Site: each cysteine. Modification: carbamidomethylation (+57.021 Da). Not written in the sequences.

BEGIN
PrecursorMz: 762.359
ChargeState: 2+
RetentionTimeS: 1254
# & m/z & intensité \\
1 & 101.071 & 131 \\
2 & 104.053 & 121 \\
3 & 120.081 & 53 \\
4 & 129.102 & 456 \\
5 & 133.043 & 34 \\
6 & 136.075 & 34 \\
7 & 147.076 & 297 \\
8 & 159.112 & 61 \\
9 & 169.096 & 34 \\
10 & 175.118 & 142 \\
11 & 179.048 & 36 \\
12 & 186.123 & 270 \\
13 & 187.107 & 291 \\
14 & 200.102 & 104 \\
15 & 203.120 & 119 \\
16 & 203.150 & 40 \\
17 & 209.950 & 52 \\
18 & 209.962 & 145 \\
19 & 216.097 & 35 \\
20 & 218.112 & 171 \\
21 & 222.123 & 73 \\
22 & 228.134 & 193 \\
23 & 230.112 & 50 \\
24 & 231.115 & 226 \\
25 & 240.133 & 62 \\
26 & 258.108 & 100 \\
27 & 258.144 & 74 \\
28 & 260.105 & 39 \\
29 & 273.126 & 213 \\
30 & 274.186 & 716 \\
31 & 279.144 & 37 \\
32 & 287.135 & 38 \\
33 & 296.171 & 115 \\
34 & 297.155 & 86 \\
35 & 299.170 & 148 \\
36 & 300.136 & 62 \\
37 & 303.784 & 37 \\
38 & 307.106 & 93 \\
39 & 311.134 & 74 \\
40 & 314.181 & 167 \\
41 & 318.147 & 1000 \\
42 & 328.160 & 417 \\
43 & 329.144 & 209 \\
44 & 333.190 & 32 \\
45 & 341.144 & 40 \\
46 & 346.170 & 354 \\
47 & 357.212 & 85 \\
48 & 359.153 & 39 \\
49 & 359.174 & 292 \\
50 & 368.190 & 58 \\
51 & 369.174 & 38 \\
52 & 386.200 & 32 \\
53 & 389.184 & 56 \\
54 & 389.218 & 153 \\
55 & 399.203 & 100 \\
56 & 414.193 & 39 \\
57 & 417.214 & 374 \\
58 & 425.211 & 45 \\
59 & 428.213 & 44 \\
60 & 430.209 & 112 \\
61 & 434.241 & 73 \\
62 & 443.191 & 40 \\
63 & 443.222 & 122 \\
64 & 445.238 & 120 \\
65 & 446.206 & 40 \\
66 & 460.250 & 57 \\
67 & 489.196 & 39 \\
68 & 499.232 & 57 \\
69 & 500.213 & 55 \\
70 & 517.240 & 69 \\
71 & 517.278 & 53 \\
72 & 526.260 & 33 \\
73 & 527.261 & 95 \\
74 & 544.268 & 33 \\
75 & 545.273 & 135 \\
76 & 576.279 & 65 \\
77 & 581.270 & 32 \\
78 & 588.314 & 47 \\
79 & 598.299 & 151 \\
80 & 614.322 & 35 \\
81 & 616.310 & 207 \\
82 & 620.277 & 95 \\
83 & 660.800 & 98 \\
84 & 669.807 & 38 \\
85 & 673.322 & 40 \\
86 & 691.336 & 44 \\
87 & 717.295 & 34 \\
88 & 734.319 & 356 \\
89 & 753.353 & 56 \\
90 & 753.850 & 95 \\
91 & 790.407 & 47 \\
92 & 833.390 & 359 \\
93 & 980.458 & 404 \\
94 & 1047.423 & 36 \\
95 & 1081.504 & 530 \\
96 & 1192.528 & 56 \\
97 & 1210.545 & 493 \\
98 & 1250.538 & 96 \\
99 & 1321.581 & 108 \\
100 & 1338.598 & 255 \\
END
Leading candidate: GKQETFVNCADVR (90%)
Mods: only the fixed ones
Chemical formula: C63H102N20O22S
Theoretical neutral mass: 1522.7198 Da
Cleavages seen: 11 of 12
Protein match: Uncharacterized protein LOC116290838 (LOC116290838, A0A6P8HMD9)
Position in protein: 198-210
Observed mass: 1522.703 Da
Cleavage: one end was not made by the enzyme
Order not fixed by the main ion series: G1-K2
Annotated peaks:
274.186 y2
1081.504 y9
1210.545 y10
980.458 y8
833.390 y7
734.319 y6
346.170 b6++
186.123 b2
1338.598 y11
314.181 b3
389.218 y3
175.118 y1
101.071 imm Q
443.222 b4
296.171 b3-H2O
1321.581 y11-NH3
258.108 int(QE)
660.800 y11-H2O++
1250.538 b11
753.850 p-NH3++
620.277 y5
297.155 b3-NH3
368.190 int(KQE-H2O)
460.250 y4
753.353 p-H2O++
1192.528 y10-H2O
120.081 imm F
230.112 int(QE-CO)
790.407 b7
425.211 b4-H2O
691.336 b6
673.322 b6-H2O
359.153 y6-NH3++
669.807 y11++
717.295 y6-NH3
133.043 imm C(cam)
169.096 b2-NH3
544.268 b5
526.260 b5-H2O
386.200 int(KQE)

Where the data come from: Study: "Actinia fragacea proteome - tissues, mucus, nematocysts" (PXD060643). Sampled organism(s): Actinia fragacea. Sample details: extract: SDT buffer protein extract, trypsin digest. The digestion used trypsin. Fragmentation was carried out by HCD, with Q Exactive HF as the instrument.